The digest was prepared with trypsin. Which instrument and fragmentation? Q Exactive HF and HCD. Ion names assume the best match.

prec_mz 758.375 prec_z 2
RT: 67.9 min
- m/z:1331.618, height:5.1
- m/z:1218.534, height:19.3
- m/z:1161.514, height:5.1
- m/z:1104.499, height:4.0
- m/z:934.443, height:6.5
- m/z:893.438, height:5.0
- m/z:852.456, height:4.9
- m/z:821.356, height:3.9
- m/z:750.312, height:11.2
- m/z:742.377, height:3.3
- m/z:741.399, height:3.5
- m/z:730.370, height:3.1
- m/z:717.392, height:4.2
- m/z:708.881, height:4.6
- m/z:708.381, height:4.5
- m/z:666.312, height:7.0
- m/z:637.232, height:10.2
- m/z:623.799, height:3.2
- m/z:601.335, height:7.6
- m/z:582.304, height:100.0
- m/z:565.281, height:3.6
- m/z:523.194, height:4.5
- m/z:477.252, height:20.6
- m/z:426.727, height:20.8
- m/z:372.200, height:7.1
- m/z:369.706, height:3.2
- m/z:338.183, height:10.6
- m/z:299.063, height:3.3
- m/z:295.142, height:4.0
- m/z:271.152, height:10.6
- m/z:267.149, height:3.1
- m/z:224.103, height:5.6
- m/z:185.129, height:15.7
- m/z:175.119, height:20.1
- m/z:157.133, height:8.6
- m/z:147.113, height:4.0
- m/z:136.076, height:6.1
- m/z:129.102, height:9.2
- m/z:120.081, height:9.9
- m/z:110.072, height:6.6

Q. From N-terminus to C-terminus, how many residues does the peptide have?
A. 13 residues in total.

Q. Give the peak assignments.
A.
ion	m/z
y4	582.304
y6 2+	426.727
y7 2+	477.252
y1	175.119
y10	1218.534
b2	185.129
y2	338.183
int NR	271.152
imm. F	120.081
a2	157.133
int TNR	372.200
y11 2+	666.312
b9	934.443
imm. Y	136.076
y11	1331.618
y9	1161.514
y6	852.456
int C[+47.9847]TNR	523.194
y8	1104.499
y4-NH3	565.281

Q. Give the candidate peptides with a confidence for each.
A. LALGGC[+47.9847]TNRPFYR (prob. 90%)

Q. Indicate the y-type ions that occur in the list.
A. y1, y2, y4, y6, y7, y8, y9, y10 and y11.

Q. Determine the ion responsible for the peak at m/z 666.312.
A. Ion y11 2+ is the peak at m/z 666.312: the last 11 residues (LGGCTNRPFYR), charge 2+.

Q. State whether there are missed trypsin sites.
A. None.